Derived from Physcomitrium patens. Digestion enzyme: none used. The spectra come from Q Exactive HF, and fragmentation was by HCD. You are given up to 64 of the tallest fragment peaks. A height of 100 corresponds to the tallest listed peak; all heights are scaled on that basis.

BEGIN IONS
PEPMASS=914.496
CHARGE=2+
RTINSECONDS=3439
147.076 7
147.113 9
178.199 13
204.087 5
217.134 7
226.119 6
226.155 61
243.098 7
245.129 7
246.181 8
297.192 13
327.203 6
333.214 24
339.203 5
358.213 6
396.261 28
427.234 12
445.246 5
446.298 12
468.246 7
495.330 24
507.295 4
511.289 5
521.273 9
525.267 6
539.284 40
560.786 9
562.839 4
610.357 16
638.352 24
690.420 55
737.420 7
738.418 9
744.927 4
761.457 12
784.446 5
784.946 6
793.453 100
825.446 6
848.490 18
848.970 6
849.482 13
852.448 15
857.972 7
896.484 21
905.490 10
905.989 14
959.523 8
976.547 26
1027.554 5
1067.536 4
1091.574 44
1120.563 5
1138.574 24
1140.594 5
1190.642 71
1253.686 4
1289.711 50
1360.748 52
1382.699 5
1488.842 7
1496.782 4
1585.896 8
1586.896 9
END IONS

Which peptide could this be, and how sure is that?
(+42.01)-AEPKAVVDQSAPFLSVK (confidence 99%)

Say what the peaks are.
| m/z | ion |
|---|---|
| 147.113 | y1 |
| 217.134 | int PF-CO |
| 226.155 | int PK |
| 243.098 | b2 |
| 245.129 | int PF |
| 246.181 | y2 |
| 297.192 | int PKA |
| 333.214 | y3 |
| 358.213 | int PFL |
| 396.261 | int PKAV |
| 445.246 | int PFLS |
| 446.298 | y4 |
| 468.246 | b4 |
| 495.330 | int PKAVV |
| 511.289 | a5 |
| 521.273 | b5-H2O |
| 525.267 | b10-H2O²⁺ |
| 539.284 | b5 |
| 560.786 | b11-H2O²⁺ |
| 610.357 | a6 |
| 638.352 | b6 |
| 690.420 | y6 |
| 737.420 | b7 |
| 744.927 | y14²⁺ |
| 761.457 | y7 |
| 784.446 | y15-H2O²⁺ |
| 784.946 | y15-NH3²⁺ |
| 793.453 | y15²⁺ |
| 848.490 | y8 |
| 848.970 | y16-H2O²⁺ |
| 852.448 | b8 |
| 857.972 | y16²⁺ |
| 905.490 | p-H2O²⁺ |
| 905.989 | p-NH3²⁺ |
| 959.523 | y9-NH3 |
| 976.547 | y9 |
| 1067.536 | b10 |
| 1091.574 | y10 |
| 1120.563 | b11-H2O |
| 1138.574 | b11 |
| 1190.642 | y11 |
| 1289.711 | y12 |
| 1360.748 | y13 |
| 1382.699 | b13 |
| 1488.842 | y14 |
| 1585.896 | y15 |
| 1586.896 | y15 13C |

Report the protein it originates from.
Uncharacterized protein (LOC112277340, A0A2K1IDX4), residues 2 to 18.

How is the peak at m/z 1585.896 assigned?
mz=1585.896; ion=y15; description=the last 15 residues (PKAVVDQSAPFLSVK), charge 1+

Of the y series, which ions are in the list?
y1, y2, y3, y4, y6, y7, y8, y9, y10, y11, y12, y13, y14, y15 and y16.